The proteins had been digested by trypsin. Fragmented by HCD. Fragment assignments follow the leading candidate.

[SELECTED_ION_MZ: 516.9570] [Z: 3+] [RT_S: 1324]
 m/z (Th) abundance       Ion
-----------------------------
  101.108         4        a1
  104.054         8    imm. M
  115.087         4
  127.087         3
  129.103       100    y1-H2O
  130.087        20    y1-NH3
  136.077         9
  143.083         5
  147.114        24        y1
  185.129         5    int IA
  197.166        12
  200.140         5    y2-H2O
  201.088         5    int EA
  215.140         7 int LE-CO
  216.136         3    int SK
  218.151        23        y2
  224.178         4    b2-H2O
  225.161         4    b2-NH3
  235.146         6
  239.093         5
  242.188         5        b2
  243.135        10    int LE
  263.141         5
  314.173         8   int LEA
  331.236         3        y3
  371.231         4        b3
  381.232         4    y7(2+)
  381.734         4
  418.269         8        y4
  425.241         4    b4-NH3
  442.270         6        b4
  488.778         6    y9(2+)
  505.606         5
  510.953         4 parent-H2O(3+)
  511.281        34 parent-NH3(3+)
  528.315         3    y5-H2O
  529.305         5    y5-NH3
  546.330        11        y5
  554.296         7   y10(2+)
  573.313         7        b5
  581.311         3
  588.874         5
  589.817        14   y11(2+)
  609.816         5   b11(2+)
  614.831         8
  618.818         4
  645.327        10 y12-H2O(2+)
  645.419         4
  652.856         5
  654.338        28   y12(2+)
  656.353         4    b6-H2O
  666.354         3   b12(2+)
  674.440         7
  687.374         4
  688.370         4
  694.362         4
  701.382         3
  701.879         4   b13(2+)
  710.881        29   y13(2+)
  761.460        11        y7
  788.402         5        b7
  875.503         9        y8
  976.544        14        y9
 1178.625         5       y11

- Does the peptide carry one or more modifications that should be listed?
  No modification to report.

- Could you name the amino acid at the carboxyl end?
  That is lysine (K).

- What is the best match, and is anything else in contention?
  * KLEAMTNSKQSIAK [99%]

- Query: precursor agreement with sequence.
  That is an error of +9.7 ppm, since the calculated m/z is 516.9520.

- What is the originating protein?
  Vinculin (VCL, P18206), residues 373 to 386.

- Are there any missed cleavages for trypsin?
  The enzyme failed to cut after K1 and K9, giving a count of 2.